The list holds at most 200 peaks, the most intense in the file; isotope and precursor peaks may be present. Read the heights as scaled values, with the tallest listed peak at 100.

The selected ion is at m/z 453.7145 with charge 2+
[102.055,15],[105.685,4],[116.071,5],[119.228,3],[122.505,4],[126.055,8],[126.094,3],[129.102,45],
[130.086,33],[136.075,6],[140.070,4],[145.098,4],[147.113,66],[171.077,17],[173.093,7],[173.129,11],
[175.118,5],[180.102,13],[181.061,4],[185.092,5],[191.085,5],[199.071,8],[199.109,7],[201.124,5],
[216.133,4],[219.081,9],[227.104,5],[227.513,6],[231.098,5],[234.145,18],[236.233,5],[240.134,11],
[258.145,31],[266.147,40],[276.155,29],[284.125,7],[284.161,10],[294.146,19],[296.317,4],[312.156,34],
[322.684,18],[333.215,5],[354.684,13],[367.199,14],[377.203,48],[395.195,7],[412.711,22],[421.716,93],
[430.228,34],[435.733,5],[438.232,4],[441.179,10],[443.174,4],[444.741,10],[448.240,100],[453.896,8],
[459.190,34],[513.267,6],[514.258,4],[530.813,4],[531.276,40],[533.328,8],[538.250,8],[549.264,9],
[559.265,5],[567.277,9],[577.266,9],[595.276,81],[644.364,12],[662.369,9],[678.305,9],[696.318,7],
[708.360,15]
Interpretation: [-18.0106]-ESLM[+15.9949]ATEK
Estimated confidence: medium, 75%
Precursor neutral mass: 905.414 Da
Fragment assignments:
y(1): 147.113
y(2): 276.155
y(3): 377.203
y(4): 448.240
y(5): 595.276
y(6): 708.360
y(6)++: 354.684
b(2): 199.071
b(3): 312.156
b(4): 459.190
y(1)-H2O: 129.102
y(1)-NH3: 130.086
y(2)-H2O: 258.145
y(4)-H2O: 430.228
y(5)-CH4SO: 531.276
y(5)-H2O: 577.266
y(6)-CH4SO: 644.364
y(6)-CH4SO++: 322.684
b(2)-H2O: 181.061
b(3)-H2O: 294.146
b(4)-CH4SO: 395.195
b(4)-H2O: 441.179
b(6)-CH4SO: 567.277
b(7)-CH4SO: 696.318
a(2): 171.077
a(3): 284.161
prec-CH4SO++: 421.716
int. AT-CO: 145.098
int. AT: 173.093
int. SL-CO: 173.129
int. M[+15.9949]A-CO: 191.085
int. SL: 201.124
int. M[+15.9949]A: 219.081
int. TE: 231.098
imm(E): 102.055

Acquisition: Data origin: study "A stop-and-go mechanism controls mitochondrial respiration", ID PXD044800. Species sampled: Saccharomyces cerevisiae. Recorded for this sample: material: mitochondria. Protease: trypsin. The instrument was Orbitrap Exploris 480.